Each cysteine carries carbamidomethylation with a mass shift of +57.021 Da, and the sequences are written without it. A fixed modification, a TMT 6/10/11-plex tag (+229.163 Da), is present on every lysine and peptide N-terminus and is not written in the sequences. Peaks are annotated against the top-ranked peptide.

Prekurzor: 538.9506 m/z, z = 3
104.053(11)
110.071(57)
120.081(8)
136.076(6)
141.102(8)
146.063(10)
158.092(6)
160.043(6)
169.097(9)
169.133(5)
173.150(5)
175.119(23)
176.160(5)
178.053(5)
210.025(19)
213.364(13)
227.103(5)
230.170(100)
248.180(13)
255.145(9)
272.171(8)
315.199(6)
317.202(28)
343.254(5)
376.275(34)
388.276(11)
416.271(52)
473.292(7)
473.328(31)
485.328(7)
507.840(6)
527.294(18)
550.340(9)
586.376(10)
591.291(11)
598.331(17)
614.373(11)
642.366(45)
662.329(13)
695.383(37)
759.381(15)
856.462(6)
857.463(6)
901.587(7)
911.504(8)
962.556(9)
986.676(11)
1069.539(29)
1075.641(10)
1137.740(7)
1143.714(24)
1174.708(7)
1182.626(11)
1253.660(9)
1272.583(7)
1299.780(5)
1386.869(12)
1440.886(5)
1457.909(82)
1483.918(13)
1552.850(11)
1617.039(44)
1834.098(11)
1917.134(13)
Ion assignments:
- y1 +R, 175.12
- y2 +P, 272.17
- y5 +ATM(+15.99), 591.29
- y6 +A, 662.33
- y7 +P, 759.38
- b1 +S, 317.20
- b2 +V, 416.27
- b4 +PE, 642.37
- b6 +VD, 856.46
- y1-NH3, 158.09
- y2-NH3, 255.15
- y5-CH4SO, 527.29
- y6-CH4SO, 598.33
- y7-CH4SO, 695.38
- a2, 388.28
- a3, 485.33
- a4, 614.37
- immonium M, 104.05
- tag ion, 230.17
- b6 isotope, 857.46
Likeliest peptide: SVPEVDPAATM(+15.99)PR (confidence 99%)
Mods: oxidation on M11
Formula: C66[13C]4H116N17[15N]O23S
Precursor error: +0.8 ppm
Bond coverage: 8 of 12
Protein match: TOM1-like protein 2 (TOM1L2, Q6ZVM7)
Organism: Homo sapiens
Order taken from the database: P3-E4, V5-D6, A9-M11

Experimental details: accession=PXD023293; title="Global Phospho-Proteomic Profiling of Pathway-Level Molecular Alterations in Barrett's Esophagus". Taxon: Homo sapiens. Experimental condition: material: esophageal biopsy; multiplexed: Barrett's esophagus, paired adjacent normal and non-Barrett's control biopsies. The proteins underwent trypsin digestion. These spectra were measured on Q Exactive HF-X. Multiply charged fragments may be listed at their singly charged m/z, since the data were charge-deconvoluted.